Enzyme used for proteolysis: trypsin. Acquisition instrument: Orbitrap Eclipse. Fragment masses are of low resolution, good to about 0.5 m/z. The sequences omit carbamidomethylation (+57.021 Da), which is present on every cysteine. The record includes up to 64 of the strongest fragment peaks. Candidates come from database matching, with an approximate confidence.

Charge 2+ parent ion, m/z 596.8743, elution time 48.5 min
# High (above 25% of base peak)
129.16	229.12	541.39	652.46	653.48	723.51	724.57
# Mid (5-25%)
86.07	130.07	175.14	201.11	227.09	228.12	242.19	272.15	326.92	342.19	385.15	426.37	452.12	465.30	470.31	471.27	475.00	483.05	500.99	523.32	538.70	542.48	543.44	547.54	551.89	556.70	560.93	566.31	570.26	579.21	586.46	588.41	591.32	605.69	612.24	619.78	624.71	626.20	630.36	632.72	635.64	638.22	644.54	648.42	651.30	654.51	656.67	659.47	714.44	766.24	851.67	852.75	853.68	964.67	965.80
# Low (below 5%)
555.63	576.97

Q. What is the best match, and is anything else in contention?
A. VELKAPGIIPR 99%

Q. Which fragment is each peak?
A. y6 (652.46), y7 (723.51), y6 13C (653.48), b2 (229.12), y7 13C (724.57), b5 (541.39), y8 (851.67), immonium L/I (86.07), y9^2+ (483.05), y10^2+ (547.54), y6^2+ (326.92), y9 (964.67), b5-18 (523.32), b3 (342.19), b4 (470.31), y1 (175.14), y8^2+ (426.37), a2 (201.11), b5 13C (542.48), y3 (385.15), y2 (272.15)

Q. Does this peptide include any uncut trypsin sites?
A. Count: 1. Location: after K4.

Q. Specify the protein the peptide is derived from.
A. ATP synthase subunit alpha (TGME49_204400, S8F8X7), residues 180 to 190.